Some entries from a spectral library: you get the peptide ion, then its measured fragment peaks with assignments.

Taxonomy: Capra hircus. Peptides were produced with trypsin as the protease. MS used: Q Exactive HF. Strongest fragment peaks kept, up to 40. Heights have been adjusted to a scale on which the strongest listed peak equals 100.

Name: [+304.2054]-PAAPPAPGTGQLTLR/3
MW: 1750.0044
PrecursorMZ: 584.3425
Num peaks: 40
126.0551 6
127.0863 6 PG-CO internal
141.1042 8
145.1006 9
147.1090 7
155.0815 15 PG internal
169.0975 7 AP internal
175.1188 15 y1+
195.1129 16 PP internal
201.6339 5
255.1159 6
266.1502 19 APP internal
272.6715 7
296.1521 5
298.1585 15
305.2085 14
321.1974 5
324.1459 4
326.1523 12
389.2515 6 y3+
441.2074 6 PGTGQ internal
445.3033 12 a2+
462.7675 9 y9-H2O++
471.7721 14 y9++
472.2840 5
473.2987 49 b2+
502.3349 8 y4+
516.3415 15 a3+
543.3341 6
544.3356 100 b3+
604.3427 4 y12++
687.4139 17 y6+
788.4634 12 y7+
827.4722 6 y8-H2O+
845.4843 39 y8+
924.5187 6 y9-H2O+
925.5186 6 y9-NH3+
942.5375 55 y9+
1013.5744 9 y10+
1110.6277 21 y11+
Estimated probability: 0.99

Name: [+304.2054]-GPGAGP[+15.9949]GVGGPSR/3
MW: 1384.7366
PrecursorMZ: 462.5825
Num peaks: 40
110.0711 23
112.0866 9 immonium R-NH3
141.0929 14
143.0815 25 GP[+15.9949]-CO internal
147.1090 14
153.1086 14
155.0814 10 PG internal
158.0932 10 y1-NH3+
159.1042 11
171.0762 50 GP[+15.9949] internal
175.1183 32 y1+
190.1236 65
201.1818 17
203.1845 9
205.1898 9
219.1922 15
221.1946 9
228.0984 10 GP[+15.9949]G internal
242.1493 11
258.6572 17
294.1742 11
299.1719 14
342.1770 18 y3-NH3+
362.2291 80 b1+
416.2259 16 y4+
456.2219 12 y5-NH3+
473.2465 100 y5+
516.3052 56 b3+
559.3444 15
572.3127 17 y6+
587.3438 16 b4+
615.3615 10
629.3365 46 y7+
633.3762 9
644.3638 32 b5+
660.3523 10
734.4346 18
742.3848 35 y8+
799.4062 9 y9+
814.4343 14 b7+
Estimated probability: 0.90

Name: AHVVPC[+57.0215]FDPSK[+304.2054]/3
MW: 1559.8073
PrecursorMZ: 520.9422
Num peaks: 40
110.0713 26 immonium H
133.0431 18 immonium C(cam)
139.0864 5
145.1003 7
147.1088 8
153.1077 4
156.0765 6
157.0970 11 PS-CO internal
166.0613 6
181.1087 7 a2+
181.6188 6
185.0921 7 PS internal
192.0771 13
201.1818 23
203.1837 14
205.1903 7
209.1035 87 b2+
219.1922 19
221.1945 10
223.2010 6
230.0961 14 PC[+57.0215]-CO internal
258.0907 19 PC[+57.0215] internal
263.1039 6 FD internal
280.1120 5
305.2084 6
308.1719 100 b3+
318.2017 12 y3++
323.2206 10
364.1984 8
379.2455 7 a4+
407.2403 48 b4+
423.1332 7 C[+57.0215]FD internal
451.3139 26 y1+
504.2969 5 b5+
538.3464 36 y2+
548.3293 7
573.3166 5
635.3997 25 y3+
636.4117 7
664.3268 5 b6+
Estimated probability: 0.99

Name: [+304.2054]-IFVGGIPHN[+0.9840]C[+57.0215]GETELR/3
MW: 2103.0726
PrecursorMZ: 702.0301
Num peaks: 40
110.0712 93 immonium H
136.0758 16
139.0867 12
141.0934 17
143.1029 12
145.0998 22
147.1090 21
157.0974 11 VG internal
163.1112 11
166.0609 31
175.1187 52 y1+
201.1806 26
203.1837 19
207.1245 32 PH-CO internal
219.1928 19
221.1954 16
235.1190 68 PH internal
253.0936 14 HN[+0.9840] internal
288.2032 44 y2+
305.2087 26
350.1477 11 PHN[+0.9840] internal
390.2991 17 a1+
418.2922 100 b1+
434.2542 12
518.2920 14 y4+
558.7455 22 y9++
559.2399 14
565.3611 62 b2+
607.2690 13 y10++
664.4309 24 b3+
704.3600 14 y6+
721.4427 13 b4+
778.4711 84 b5+
863.5604 14 a6+
864.3868 75 y7+
891.5601 16 b6+
962.3945 16 y8-NH3+
979.4147 86 y8+
1116.4781 14 y9+
1213.5276 16 y10+
Estimated probability: 0.99

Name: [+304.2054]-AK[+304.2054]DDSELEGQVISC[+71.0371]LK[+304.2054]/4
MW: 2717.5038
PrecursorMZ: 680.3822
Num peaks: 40
101.0712 17 immonium Q
102.0553 20 immonium E
110.0715 19
139.0865 11
145.1007 14
147.0588 18
147.1091 30
159.1043 12
163.1106 11
175.1198 14
186.0878 12 GQ internal
201.1825 37
203.1840 38
205.1903 18
219.1933 35
221.1945 37
223.2006 16
227.4153 10
234.0906 11
305.2088 17 tag ion
376.2465 13 b1+
451.3140 76 y1+
462.2890 14 b3++
519.7997 25 b4++
563.3158 12 b5++
564.4019 37 y2+
613.8453 16
618.8315 14 b6-H2O++
627.3403 15
627.8380 100 b6++
684.3811 52 b7++
734.9046 11
738.4516 11 y3+
748.8979 61 b8++
777.4164 43 b9++
777.9062 16
785.9257 44
825.4781 36 y4+
827.4471 26
841.4413 66 b10++
Estimated probability: 0.90

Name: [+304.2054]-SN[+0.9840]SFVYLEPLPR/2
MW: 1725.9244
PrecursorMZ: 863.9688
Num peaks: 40
136.0756 15 immonium Y
140.0819 10
145.1006 8
147.1090 12
163.1114 7
175.1193 13 y1+
183.1494 8
201.1811 25
203.1834 17
212.1399 11
219.1920 10
221.1933 6
255.1453 69 y2-NH3+
272.1721 25 y2+
334.1761 7 SFV internal
374.2303 18
392.2408 23 b1+
410.2546 14
465.2815 9 y4-NH3+
482.3088 97 y4+
489.2570 6 b2-H2O+
507.2676 61 b2+
594.3071 8 b3+
611.3521 7 y5+
724.4366 8 y6+
741.3687 14 b4+
840.4365 18 b5+
887.4986 18 y7+
986.5654 8 y8+
1003.5015 16 b6+
1133.6362 14 y9+
1220.6689 100 y10+
1221.6536 11
1245.6223 9 b8+
1246.6456 10
1335.6956 26 y11+
1404.7075 6
1422.7280 58
1423.7017 6
1584.8420 8
Estimated probability: 0.99